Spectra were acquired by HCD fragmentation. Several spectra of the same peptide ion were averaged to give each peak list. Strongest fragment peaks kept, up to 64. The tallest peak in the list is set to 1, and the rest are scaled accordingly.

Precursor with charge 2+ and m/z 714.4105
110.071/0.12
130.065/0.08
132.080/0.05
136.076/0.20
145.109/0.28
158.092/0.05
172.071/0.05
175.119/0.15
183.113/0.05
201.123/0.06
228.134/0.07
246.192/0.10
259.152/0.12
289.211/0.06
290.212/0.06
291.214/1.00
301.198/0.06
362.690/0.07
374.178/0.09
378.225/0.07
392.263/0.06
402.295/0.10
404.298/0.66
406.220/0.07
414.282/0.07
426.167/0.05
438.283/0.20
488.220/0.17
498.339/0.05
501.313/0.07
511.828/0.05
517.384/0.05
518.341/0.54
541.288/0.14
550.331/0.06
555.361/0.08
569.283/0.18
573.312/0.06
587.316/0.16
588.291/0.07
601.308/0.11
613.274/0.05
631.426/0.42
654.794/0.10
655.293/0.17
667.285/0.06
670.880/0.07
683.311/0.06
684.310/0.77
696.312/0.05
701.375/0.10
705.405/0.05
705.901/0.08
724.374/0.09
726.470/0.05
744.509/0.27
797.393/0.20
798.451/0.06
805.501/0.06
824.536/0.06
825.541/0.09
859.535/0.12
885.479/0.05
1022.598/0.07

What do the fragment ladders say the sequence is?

The precursor ion (m/z 714.4105, charge 2+) has a neutral mass of 1426.806 Da.

y fragments, read from the C-terminus, starting with one water and one proton (19.018):
y1 291.214: +272.196 = K(+144.10)
y2 404.298: +113.084 = L/I
y3 518.341: +114.043 = N
y4 631.426: +113.085 = L/I
y5 744.509: +113.083 = L/I
y6 859.535: +115.026 = D
y7 1022.598: +163.063 = Y
Final y -> MH+: 405.22 = possibly F + N, after taking off the terminal +144.10 (order not shown)

b series | from N-terminus | start H+ (1.007):
b1 259.152: +258.145 = N with the terminal +144.10
b2 406.220: +147.068 = F
b3 569.283: +163.063 = Y
b4 684.310: +115.027 = D
b5 797.393: +113.083 = L/I

Matched to [+144.1021]-NFYDILNIK[+144.1021], 1426.806 Da calc. The steps do not tell L from I, so the letters chosen there are not shown by the ladders.

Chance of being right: 0.99
Assignments:
mz,ion
291.214,y1
404.298,y2
518.341,y3
631.426,y4
744.509,y5
859.535,y6
1022.598,y7
259.152,b1
406.220,b2
569.283,b3
684.310,b4
797.393,b5
501.313,y3-NH3
667.285,b4-NH3
378.225,a2
541.288,a3
705.405,prec-H2O 2+
705.901,prec-NH3 2+
228.134,internal LN
426.167,internal FYD
136.076,immonium Y
145.109,tag ion